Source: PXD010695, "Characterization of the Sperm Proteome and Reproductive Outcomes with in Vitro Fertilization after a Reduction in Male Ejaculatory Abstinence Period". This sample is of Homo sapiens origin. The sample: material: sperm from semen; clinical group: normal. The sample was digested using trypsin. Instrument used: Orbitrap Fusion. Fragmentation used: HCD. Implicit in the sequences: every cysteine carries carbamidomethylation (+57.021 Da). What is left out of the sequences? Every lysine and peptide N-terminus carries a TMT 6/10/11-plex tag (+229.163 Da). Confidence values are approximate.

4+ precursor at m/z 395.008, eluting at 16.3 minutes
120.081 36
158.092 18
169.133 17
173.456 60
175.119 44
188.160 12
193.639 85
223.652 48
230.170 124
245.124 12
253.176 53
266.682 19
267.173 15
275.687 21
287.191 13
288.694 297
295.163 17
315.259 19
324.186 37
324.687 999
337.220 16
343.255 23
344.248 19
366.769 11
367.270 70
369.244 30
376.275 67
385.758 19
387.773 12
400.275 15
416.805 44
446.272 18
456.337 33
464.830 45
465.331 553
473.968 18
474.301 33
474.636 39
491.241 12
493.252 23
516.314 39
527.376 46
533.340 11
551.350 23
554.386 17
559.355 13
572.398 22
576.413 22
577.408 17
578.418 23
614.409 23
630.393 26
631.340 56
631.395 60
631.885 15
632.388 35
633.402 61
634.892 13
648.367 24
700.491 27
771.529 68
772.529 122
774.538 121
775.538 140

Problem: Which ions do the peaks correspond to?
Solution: 376.28 [y1], 367.27 [y2++], 416.81 [y3++], 465.33 [y4++], 193.64 [b1++], 533.34 [b2], 267.17 [b2++], 648.37 [b3], 324.69 [b3++], 516.31 [b2-NH3], 631.34 [b3-NH3], 554.39 [internal PVK], 120.08 [imm F], 230.17 [cleaved tag]

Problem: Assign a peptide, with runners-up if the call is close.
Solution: RFDPVKK
Confidence: 99%